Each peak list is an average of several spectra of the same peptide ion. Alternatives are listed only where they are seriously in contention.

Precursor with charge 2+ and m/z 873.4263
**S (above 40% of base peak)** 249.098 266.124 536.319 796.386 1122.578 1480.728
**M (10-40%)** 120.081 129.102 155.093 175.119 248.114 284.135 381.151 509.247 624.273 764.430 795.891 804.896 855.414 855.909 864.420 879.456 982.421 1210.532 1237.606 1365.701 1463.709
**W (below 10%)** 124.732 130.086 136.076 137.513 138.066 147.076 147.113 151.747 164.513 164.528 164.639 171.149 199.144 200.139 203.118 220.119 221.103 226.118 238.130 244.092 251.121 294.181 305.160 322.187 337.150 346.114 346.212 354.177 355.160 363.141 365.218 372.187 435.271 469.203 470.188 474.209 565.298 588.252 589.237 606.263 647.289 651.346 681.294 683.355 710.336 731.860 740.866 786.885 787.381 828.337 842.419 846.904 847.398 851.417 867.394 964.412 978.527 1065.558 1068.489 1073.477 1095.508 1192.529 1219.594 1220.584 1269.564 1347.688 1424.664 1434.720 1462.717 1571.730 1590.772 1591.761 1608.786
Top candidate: HQN[Deamidated]KDGSVDIDTLFR 0.99
Chemical formula: C74H116N22O27 | Protein match: 5-methyltetrahydropteroyltriglutamate--homocysteine methyltransferase (metE, P25665) | Species: Escherichia coli
Explained peaks:
m/z 120.081: imm(F)
m/z 175.119: y1
m/z 238.130: a2
m/z 244.092: int QN[Deamidated]
m/z 248.114: b2-H2O
m/z 249.098: b2-NH3
m/z 266.124: b2
m/z 305.160: y2-NH3
m/z 322.187: y2
m/z 363.141: b3-H2O
m/z 372.187: int QN[Deamidated]K
m/z 381.151: b3
m/z 435.271: y3
m/z 509.247: b4
m/z 536.319: y4
m/z 606.263: b5-H2O
m/z 624.273: b5
m/z 647.289: b12-H2O++
m/z 651.346: y5
m/z 681.294: b6
m/z 683.355: y12++
m/z 731.860: y13-H2O++
m/z 740.866: y13++
m/z 764.430: y6
m/z 795.891: y14-H2O++
m/z 796.386: y14-NH3++
m/z 804.896: y14++
m/z 864.420: parent-H2O++
m/z 867.394: b8
m/z 879.456: y7
m/z 964.412: b9-H2O
m/z 978.527: y8
m/z 982.421: b9
m/z 1065.558: y9
m/z 1095.508: b10
m/z 1122.578: y10
m/z 1192.529: b11-H2O
m/z 1210.532: b11
m/z 1219.594: y11-H2O
m/z 1220.584: y11-NH3
m/z 1237.606: y11
m/z 1347.688: y12-H2O
m/z 1365.701: y12
m/z 1424.664: b13
m/z 1462.717: y13-H2O
m/z 1463.709: y13-NH3
m/z 1480.728: y13
m/z 1571.730: b14
m/z 1590.772: y14-H2O
m/z 1591.761: y14-NH3
m/z 1608.786: y14

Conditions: Origin (species): Escherichia coli. Fragmentation technique: HCD.